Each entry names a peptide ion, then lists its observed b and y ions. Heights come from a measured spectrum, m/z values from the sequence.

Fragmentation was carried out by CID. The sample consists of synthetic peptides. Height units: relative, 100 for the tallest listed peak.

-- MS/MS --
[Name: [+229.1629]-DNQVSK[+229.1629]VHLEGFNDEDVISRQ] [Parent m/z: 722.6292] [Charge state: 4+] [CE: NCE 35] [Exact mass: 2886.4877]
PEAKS
303.178 Th / 2 <y2>
345.197 Th / 9 <b1>
390.210 Th / 11 <y3>
456.266 Th / 8 <b8³⁺>
459.240 Th / 2 <b2>
493.961 Th / 15 <b9³⁺>
503.294 Th / 22 <y4>
536.975 Th / 37 <b10³⁺>
553.597 Th / 1 <y14³⁺>
555.982 Th / 27 <b11³⁺>
565.832 Th / 13 <b6²⁺>
586.620 Th / 4 <y15³⁺>
587.299 Th / 10 <b3>
602.362 Th / 25 <y5>
605.005 Th / 7 <b12³⁺>
611.789 Th / 2 <y10²⁺>
615.366 Th / 24 <b7²⁺>
640.299 Th / 5 <y11²⁺>
681.362 Th / 57 <b14³⁺>
683.896 Th / 17 <b8²⁺>
686.367 Th / 31 <b4>
704.821 Th / 6 <y12²⁺>
705.706 Th / 5 <y16³⁺>
724.376 Th / 5 <b15³⁺>
734.717 Th / 3 <y17³⁺>
740.438 Th / 6 <b9²⁺>
761.363 Th / 3 <y13²⁺>
762.718 Th / 100 <b16³⁺>
767.739 Th / 3 <y18³⁺>
773.399 Th / 3 <b5>
795.741 Th / 52 <b17³⁺>
804.959 Th / 11 <b10²⁺>
810.426 Th / 4 <y19³⁺>
829.892 Th / 5 <y14²⁺>
833.470 Th / 26 <b11²⁺>
846.432 Th / 16 <y7>
848.440 Th / 6 <y20³⁺>
862.446 Th / 6 <b19³⁺>
879.426 Th / 2 <y15²⁺>
907.004 Th / 20 <b12²⁺>
914.480 Th / 35 <b20³⁺>
961.458 Th / 18 <y8>
964.026 Th / 5 <b13²⁺>
1021.539 Th / 4 <b14²⁺>
1058.055 Th / 3 <y16²⁺>
1075.501 Th / 10 <y9>
1086.060 Th / 1 <b15²⁺>
1101.571 Th / 4 <y17²⁺>
1143.574 Th / 5 <b16²⁺>
1193.108 Th / 2 <b17²⁺>
1222.570 Th / 2 <y10>
1279.591 Th / 7 <y11>
1408.634 Th / 3 <y12>
1521.718 Th / 1 <y13>

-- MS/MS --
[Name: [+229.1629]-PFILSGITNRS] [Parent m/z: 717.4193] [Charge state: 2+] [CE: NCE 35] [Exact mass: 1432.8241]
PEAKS
376.194 Th / 5 <y3>
474.291 Th / 53 <b2>
477.242 Th / 12 <y4>
587.375 Th / 74 <b3>
590.326 Th / 5 <y5>
647.347 Th / 33 <y6>
664.898 Th / 100 <b10²⁺>
700.460 Th / 72 <b4>
734.379 Th / 47 <y7>
787.492 Th / 33 <b5>
844.513 Th / 35 <b6>
847.463 Th / 79 <y8>
957.597 Th / 47 <b7>
960.547 Th / 37 <y9>
1058.645 Th / 19 <b8>
1107.616 Th / 19 <y10>
1172.688 Th / 9 <b9>

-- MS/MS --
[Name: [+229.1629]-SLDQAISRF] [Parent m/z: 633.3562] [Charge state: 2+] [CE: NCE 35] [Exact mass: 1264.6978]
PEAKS
317.202 Th / 4 <b1>
409.219 Th / 3 <y3>
430.286 Th / 5 <b2>
522.303 Th / 3 <y4>
545.313 Th / 100 <b3>
550.817 Th / 34 <b8²⁺>
593.341 Th / 4 <y5>
673.372 Th / 8 <b4>
721.399 Th / 78 <y6>
744.409 Th / 22 <b5>
836.426 Th / 5 <y7>
857.493 Th / 18 <b6>
944.525 Th / 5 <b7>
949.510 Th / 5 <y8>

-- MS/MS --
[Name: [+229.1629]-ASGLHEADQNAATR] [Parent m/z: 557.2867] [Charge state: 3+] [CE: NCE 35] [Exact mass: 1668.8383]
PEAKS
175.119 Th / 5 <y1>
276.167 Th / 4 <y2>
301.207 Th / 2 <b1>
330.675 Th / 1 <y6²⁺>
347.204 Th / 9 <y3>
348.206 Th / 72 <b5²⁺>
388.239 Th / 3 <b2>
412.727 Th / 100 <b6²⁺>
418.241 Th / 10 <y4>
423.707 Th / 3 <y8²⁺>
445.261 Th / 35 <b3>
448.245 Th / 43 <b7²⁺>
488.228 Th / 4 <y9²⁺>
505.759 Th / 34 <b8²⁺>
532.284 Th / 17 <y5>
569.788 Th / 13 <b9²⁺>
613.300 Th / 3 <y11²⁺>
626.810 Th / 14 <b10²⁺>
660.342 Th / 27 <y6>
662.328 Th / 15 <b11²⁺>
685.326 Th / 20 <y13²⁺>
695.404 Th / 11 <b5>
697.847 Th / 6 <b12²⁺>
748.371 Th / 7 <b13²⁺>
775.369 Th / 27 <y7>
824.446 Th / 2 <b6>
846.406 Th / 43 <y8>
975.449 Th / 20 <y9>
1010.510 Th / 1 <b8>

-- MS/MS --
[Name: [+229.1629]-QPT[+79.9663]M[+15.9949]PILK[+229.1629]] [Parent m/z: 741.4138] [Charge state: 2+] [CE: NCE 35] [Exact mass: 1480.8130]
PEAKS
358.229 Th / 100 <b1>
376.276 Th / 42 <y1>
423.770 Th / 1 <y5²⁺>
455.282 Th / 2 <b2>
489.360 Th / 41 <y2>
514.277 Th / 5 <y6²⁺>
562.803 Th / 4 <y7²⁺>
602.444 Th / 5 <y3>
636.296 Th / 13 <b3>
699.497 Th / 86 <y4>
783.331 Th / 29 <b4>
846.532 Th / 84 <y5>
880.384 Th / 4 <b5>
993.468 Th / 4 <b6>
1027.546 Th / 24 <y6>
1106.552 Th / 15 <b7>
1124.599 Th / 33 <y7>

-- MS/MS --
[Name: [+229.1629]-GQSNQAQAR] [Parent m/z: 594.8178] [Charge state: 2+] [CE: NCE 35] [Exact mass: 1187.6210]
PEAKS
175.119 Th / 22 <y1>
246.156 Th / 15 <y2>
287.192 Th / 16 <b1>
415.250 Th / 31 <b2>
445.252 Th / 8 <y4>
502.282 Th / 27 <b3>
573.310 Th / 22 <y5>
616.325 Th / 42 <b4>
744.384 Th / 66 <b5>
774.385 Th / 56 <y7>
815.421 Th / 72 <b6>
902.444 Th / 19 <y8>
943.479 Th / 100 <b7>
1014.517 Th / 97 <b8>

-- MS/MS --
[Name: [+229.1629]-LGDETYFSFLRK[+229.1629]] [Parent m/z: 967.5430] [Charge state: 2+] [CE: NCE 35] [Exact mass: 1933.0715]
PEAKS
343.254 Th / 11 <b1>
376.276 Th / 28 <y1>
400.276 Th / 8 <b2>
513.819 Th / 3 <y6²⁺>
515.303 Th / 100 <b3>
532.377 Th / 5 <y2>
595.350 Th / 3 <y7²⁺>
644.345 Th / 21 <b4>
645.461 Th / 18 <y3>
710.395 Th / 84 <y9²⁺>
745.393 Th / 14 <b5>
767.909 Th / 4 <y10²⁺>
779.909 Th / 15 <b11²⁺>
792.529 Th / 9 <y4>
796.420 Th / 7 <y11²⁺>
879.561 Th / 25 <y5>
908.456 Th / 16 <b6>
1026.630 Th / 24 <y6>
1055.525 Th / 12 <b7>
1142.557 Th / 8 <b8>
1189.693 Th / 18 <y7>
1289.625 Th / 8 <b9>
1290.741 Th / 35 <y8>
1402.709 Th / 27 <b10>
1419.783 Th / 87 <y9>
1534.810 Th / 7 <y10>
1558.810 Th / 17 <b11>
1591.832 Th / 26 <y11>

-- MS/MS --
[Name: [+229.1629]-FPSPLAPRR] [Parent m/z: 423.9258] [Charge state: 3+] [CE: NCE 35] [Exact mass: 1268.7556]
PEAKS
175.119 Th / 42 <y1>
214.640 Th / 18 <y3²⁺>
250.159 Th / 13 <y4²⁺>
306.701 Th / 7 <y5²⁺>
331.220 Th / 2 <y2>
355.227 Th / 39 <y6²⁺>
377.239 Th / 38 <b1>
398.743 Th / 4 <y7²⁺>
428.273 Th / 15 <y3>
447.269 Th / 58 <y8²⁺>
499.310 Th / 32 <y4>
548.329 Th / 58 <b8²⁺>
561.323 Th / 100 <b3>
612.394 Th / 10 <y5>
709.447 Th / 5 <y6>
771.460 Th / 19 <b5>
842.497 Th / 10 <b6>